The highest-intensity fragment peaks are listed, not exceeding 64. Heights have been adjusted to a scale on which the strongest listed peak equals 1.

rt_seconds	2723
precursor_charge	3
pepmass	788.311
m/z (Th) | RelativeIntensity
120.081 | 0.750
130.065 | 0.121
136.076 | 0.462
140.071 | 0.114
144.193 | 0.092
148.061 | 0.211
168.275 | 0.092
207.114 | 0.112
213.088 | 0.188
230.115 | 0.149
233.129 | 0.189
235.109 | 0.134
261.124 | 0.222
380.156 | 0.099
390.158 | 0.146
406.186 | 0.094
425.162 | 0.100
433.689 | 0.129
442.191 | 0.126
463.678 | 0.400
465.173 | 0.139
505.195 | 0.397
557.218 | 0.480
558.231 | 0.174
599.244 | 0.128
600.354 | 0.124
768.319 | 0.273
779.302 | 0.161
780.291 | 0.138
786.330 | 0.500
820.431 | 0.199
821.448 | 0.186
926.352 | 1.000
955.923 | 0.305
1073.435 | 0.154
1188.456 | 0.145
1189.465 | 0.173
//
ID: QTPDATGDPYEDFPDDHQGEE
Probability: 0.90
Modified residues: none
Molecular formula: C99H135N25O43
Monoisotopic mass: 2361.9146 Da
Intensity explained: 69%
Precursor neutral mass: 2361.911 Da
Peptide ends: one end was not made by the enzyme
Stretches of unproven order: Q1-T2, P3-D4, A5-D8, P9-E11, D12-F13, P14-D16, H17-E20
Annotated peaks:
148.061	y1
599.244	y5
926.352	y8
463.678	y8²⁺
1188.456	y10
230.115	b2
442.191	b4
786.330	b8
213.088	b2-NH3
768.319	b8-H2O
233.129	int PY-CO
261.124	int PY
465.173	int PDDH
505.195	int DPYE
557.218	int PDATGD
120.081	immonium F
136.076	immonium Y
1189.465	y10 13C

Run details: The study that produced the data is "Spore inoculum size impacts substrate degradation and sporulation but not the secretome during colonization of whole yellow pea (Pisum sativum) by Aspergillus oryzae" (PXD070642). Species listed for the study: Lathyrus oleraceus and Aspergillus oryzae RIB40. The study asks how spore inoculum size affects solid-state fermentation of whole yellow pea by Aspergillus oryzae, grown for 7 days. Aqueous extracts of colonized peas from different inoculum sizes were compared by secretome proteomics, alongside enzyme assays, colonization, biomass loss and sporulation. Conditions of this sample: material: aqueous extract of colonized pea; time: 7 days; medium: whole yellow pea (solid-state fermentation). The proteins underwent trypsin digestion. For these measurements the instrument was Orbitrap Exploris 480.